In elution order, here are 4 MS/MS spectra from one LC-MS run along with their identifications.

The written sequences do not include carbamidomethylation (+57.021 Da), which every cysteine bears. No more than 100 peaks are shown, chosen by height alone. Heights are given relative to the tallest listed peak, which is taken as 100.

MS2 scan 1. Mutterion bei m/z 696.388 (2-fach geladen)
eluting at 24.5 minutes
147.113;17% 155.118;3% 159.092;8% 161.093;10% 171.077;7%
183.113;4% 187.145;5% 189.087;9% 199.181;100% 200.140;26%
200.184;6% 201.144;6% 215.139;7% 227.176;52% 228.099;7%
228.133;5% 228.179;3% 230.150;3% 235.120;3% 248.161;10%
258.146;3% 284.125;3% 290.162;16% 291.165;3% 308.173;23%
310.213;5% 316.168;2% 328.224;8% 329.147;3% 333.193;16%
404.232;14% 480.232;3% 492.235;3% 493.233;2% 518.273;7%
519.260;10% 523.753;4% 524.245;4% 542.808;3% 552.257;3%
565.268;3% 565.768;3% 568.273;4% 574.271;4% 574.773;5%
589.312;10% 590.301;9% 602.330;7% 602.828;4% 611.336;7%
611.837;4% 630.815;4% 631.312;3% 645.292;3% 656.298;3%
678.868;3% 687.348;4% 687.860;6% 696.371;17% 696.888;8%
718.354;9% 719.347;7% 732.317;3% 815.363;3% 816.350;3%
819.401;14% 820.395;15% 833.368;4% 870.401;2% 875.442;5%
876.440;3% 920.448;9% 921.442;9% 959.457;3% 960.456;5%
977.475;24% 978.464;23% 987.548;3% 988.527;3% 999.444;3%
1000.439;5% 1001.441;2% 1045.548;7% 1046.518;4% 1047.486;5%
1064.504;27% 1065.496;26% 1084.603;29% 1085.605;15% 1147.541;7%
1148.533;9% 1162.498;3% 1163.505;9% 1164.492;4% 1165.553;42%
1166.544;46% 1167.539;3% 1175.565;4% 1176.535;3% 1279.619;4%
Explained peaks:
- 147.113: y1 +K
- 248.161: y2 +T
- 987.548: y9
- 1084.603: y10 +P
- 542.808: y10²⁺
- 611.336: y11²⁺ +H
- 308.173: b3 +GIH
- 875.442: b8
- 988.527: b9 +I
- 1045.548: b10 +G
- 230.150: y2-H2O
- 602.330: y11-H2O²⁺
- 290.162: b3-H2O
- 291.165: b3-H2O isotope
- 602.828: y11-H2O²⁺ isotope
- 611.837: y11²⁺ isotope
- 876.440: b8 isotope
- 1085.605: y10 isotope
Proposed sequence: GIHPNELNIGVTK
How sure: confident, 99%

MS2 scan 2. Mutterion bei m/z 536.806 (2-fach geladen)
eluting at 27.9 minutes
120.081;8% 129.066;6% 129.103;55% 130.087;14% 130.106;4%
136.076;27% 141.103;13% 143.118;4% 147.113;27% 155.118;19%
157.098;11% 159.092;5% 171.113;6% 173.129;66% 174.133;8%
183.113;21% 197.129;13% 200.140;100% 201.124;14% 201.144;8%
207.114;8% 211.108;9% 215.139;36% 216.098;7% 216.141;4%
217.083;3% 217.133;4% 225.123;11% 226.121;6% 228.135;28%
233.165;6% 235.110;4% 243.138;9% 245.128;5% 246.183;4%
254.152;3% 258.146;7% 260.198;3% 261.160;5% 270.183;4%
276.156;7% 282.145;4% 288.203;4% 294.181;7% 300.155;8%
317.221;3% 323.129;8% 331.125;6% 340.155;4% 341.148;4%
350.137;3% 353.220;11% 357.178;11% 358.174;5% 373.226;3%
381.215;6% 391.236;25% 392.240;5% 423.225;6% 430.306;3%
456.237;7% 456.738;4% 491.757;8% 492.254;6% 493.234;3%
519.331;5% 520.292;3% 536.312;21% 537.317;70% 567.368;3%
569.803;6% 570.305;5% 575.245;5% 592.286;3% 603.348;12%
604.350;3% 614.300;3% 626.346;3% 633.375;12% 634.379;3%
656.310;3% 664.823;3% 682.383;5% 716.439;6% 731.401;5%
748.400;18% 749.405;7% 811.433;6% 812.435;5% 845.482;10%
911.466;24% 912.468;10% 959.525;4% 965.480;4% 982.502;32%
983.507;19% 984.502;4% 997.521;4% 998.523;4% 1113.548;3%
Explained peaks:
- 288.203: y2 +LR
- 603.348: y5 +SVE
- 716.439: y6 +L
- 845.482: y7 +E
- 959.525: y8 +N
- 228.135: b2 +LN
- 357.178: b3 +E
- 211.108: b2-NH3
- 340.155: b3-NH3
- 200.140: a2
- 201.144: a2 isotope
- 604.350: y5 isotope
Proposed sequence: LNELSVELR
How sure: confident, 99%
Likely interfering peptide: NIEIGVAYDNKPFK (3+), giving y1 147.113, y2 294.181, y3 391.236, y4 519.331, y5 633.375, y6 748.400, y7 911.466, y8 982.502

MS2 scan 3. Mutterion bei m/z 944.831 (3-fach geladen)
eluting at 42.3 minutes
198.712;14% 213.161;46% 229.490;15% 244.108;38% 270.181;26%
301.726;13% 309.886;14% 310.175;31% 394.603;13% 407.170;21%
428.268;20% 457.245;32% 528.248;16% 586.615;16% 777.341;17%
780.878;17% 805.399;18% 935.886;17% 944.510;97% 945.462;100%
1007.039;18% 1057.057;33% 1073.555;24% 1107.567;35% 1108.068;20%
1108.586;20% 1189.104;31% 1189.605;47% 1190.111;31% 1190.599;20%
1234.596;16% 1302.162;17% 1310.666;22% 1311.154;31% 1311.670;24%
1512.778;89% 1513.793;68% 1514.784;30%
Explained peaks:
- 310.175: y2 +YK
- 457.245: y3 +F
- 1073.555: y8
- 1512.778: y12
- 1057.057: y18²⁺
- 1107.567: y19²⁺ +T
- 1189.104: y20²⁺ +Y
- 1310.666: y22²⁺ +GW
- 213.161: b2 +IV
- 270.181: b3 +G
- 1302.162: y22-NH3²⁺
- 244.108: int. GW
- 407.170: int. GWY
- 1108.068: y19²⁺ isotope
- 1189.605: y20²⁺ isotope
- 1190.111: y20²⁺ 2nd isotope
- 1513.793: y12 isotope
- 1514.784: y12 2nd isotope
Proposed sequence: IVGWYTTGSNIKPNDIFINEIFYK
How sure: fairly confident, 90%

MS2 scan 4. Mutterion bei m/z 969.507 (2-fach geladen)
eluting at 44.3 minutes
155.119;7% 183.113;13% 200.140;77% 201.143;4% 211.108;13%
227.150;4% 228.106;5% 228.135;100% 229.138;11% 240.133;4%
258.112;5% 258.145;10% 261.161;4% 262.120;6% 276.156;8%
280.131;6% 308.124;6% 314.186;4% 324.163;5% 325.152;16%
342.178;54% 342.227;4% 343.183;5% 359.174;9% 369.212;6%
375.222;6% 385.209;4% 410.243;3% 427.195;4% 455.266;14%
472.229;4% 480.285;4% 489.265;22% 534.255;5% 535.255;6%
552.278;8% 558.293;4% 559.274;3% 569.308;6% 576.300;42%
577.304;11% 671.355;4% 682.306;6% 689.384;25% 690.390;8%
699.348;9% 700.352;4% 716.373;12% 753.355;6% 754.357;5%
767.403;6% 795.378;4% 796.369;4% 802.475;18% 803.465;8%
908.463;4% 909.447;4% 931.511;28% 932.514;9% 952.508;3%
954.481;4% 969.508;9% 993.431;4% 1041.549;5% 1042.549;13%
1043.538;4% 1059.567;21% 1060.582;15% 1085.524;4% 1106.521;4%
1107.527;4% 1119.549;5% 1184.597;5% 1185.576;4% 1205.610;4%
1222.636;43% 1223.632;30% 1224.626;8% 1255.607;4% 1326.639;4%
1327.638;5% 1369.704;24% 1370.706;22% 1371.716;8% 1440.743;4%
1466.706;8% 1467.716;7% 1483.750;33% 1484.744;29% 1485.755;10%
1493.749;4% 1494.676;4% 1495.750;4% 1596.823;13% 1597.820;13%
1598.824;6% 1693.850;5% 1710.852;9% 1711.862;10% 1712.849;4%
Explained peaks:
- 276.156: y2 +EK
- 375.222: y3 +V
- 489.265: y4 +N
- 576.300: y5 +S
- 689.384: y6 +L
- 802.475: y7 +L
- 931.511: y8 +E
- 1059.567: y9 +Q
- 1222.636: y10 +Y
- 1369.704: y11 +F
- 1483.750: y12 +N
- 1596.823: y13 +L
- 1710.852: y14 +N
- 228.135: b2 +NL
- 342.178: b3 +N
- 455.266: b4 +L
- 569.308: b5 +N
- 716.373: b6 +F
- 258.145: y2-H2O
- 558.293: y5-H2O
- 559.274: y5-NH3
- 1041.549: y9-H2O
- 1042.549: y9-NH3
- 1205.610: y10-NH3
- 1466.706: y12-NH3
- 1693.850: y14-NH3
- 211.108: b2-NH3
- 324.163: b3-H2O
- 325.152: b3-NH3
- 552.278: b5-NH3
- 699.348: b6-NH3
- 200.140: a2
- 314.186: a3
- 969.508: prec²⁺
- 262.120: int. NF
- 534.255: int. YQEL
- 201.143: a2 isotope
- 229.138: b2 isotope
- 343.183: b3 isotope
- 577.304: y5 isotope
- 690.390: y6 isotope
- 700.352: b6-NH3 isotope
- 932.514: y8 isotope
- 1223.632: y10 isotope
- 1224.626: y10 2nd isotope
- 1370.706: y11 isotope
- 1371.716: y11 2nd isotope
- 1467.716: y12-NH3 isotope
- 1484.744: y12 isotope
- 1485.755: y12 2nd isotope
- 1597.820: y13 isotope
- 1598.824: y13 2nd isotope
- 1711.862: y14 isotope
Proposed sequence: NLNLNFYQELLSNVEK
How sure: confident, 99%

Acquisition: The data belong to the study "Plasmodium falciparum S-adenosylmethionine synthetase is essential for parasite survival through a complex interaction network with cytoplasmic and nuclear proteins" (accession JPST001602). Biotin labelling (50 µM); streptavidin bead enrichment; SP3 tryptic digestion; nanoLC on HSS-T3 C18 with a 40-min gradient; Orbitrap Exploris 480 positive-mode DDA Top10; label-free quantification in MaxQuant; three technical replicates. Protein digestion was performed with trypsin. Precursor fragmentation: HCD.